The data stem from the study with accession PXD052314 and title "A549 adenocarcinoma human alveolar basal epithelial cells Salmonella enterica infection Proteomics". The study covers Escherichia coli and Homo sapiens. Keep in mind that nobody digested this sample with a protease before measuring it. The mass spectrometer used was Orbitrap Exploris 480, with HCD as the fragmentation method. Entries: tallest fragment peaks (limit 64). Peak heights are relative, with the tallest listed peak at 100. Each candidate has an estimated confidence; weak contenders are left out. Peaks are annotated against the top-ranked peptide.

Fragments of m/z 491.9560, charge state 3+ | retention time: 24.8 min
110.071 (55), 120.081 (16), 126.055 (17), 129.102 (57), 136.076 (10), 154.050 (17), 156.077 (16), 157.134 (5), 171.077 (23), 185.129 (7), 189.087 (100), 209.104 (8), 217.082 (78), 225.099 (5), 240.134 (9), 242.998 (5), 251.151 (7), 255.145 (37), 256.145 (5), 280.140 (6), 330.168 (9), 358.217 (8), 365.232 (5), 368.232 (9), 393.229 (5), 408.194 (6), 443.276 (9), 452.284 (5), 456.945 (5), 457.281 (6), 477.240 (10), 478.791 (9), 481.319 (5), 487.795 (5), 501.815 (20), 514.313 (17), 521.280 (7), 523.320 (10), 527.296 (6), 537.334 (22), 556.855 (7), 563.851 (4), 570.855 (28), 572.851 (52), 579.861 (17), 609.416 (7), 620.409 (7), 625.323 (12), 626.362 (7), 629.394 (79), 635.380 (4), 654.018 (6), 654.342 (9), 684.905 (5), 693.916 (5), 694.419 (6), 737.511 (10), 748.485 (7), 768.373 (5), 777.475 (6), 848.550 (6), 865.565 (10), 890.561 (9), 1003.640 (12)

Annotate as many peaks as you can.
255.145: y2, 368.232: y3, 481.319: y4, 609.416: y5, 737.511: y6, 865.565: y7, 501.815: y8 2+, 537.334: y9 2+, 572.851: y10 2+, 629.394: y11 2+, 693.916: y12 2+, 217.082: b2, 330.168: b3, 684.905: y12-H2O 2+, 189.087: a2, 157.134: int LA-CO, 185.129: int LA, 209.104: int AH, 251.151: int LH, 280.140: int AAH, 393.229: int LAAH, 110.071: immonium H, 694.419: y12 2+ isotope

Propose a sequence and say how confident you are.
SELAAHQKKILHV
How sure: 99%

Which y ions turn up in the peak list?
y2, y3, y4, y5, y6, y7, y8, y9, y10, y11 and y12.

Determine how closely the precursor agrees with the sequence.
Against the calculated m/z of 491.9561, the error is -0.1 ppm.

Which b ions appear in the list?
b2 and b3.